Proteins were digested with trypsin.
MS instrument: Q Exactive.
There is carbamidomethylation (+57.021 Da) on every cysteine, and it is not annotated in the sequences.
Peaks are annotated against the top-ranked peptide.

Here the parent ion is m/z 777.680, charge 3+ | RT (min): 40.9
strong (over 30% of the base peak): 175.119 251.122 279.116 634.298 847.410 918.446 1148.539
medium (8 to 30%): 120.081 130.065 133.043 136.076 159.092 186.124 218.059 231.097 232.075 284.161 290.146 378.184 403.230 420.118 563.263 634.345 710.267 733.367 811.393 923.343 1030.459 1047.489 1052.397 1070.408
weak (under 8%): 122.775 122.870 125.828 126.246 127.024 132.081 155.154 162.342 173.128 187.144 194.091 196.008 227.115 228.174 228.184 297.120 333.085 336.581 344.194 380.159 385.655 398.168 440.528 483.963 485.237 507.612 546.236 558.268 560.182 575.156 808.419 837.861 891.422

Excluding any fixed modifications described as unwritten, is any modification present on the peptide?
The answer is no.

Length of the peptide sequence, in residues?
Number of residues: 20.

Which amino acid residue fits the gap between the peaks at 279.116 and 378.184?
Gap 99.068: valine (V), residue mass 99.068.

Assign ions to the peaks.
175.119 y(1) +R, 290.146 y(2) +D, 403.230 y(3) +I, 563.263 y(4) +C, 634.298 y(5) +A, 733.367 y(6) +V, 847.410 y(7) +N, 918.446 y(8) +A, 1047.489 y(9) +E, 1148.539 y(10) +T, 811.393 y(14)²⁺, 279.116 b(2) +MF, 378.184 b(3) +V, 710.267 b(6) +CGD, 1070.408 b(9) +SWS, 546.236 y(4)-NH3, 1030.459 y(9)-NH3, 1052.397 b(9)-H2O, 251.122 a(2), 218.059 internal-CG, 231.097 internal-TE, 232.075 internal-AC, 333.085 internal-CGD, 420.118 internal-CGDS, 120.081 immonium F, 133.043 immonium C(cam), 159.092 immonium W

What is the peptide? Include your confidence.
1) MFVCGDSWSITEANVACIDR, almost certain, 99%

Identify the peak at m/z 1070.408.
The ion b(9) accounts for m/z 1070.408: the first 9 residues (MFVCGDSWS), charge 1+.

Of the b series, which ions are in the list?
b2, b3, b6 and b9.

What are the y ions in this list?
y1, y2, y3, y4, y5, y6, y7, y8, y9, y10 and y14.

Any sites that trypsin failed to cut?
None present.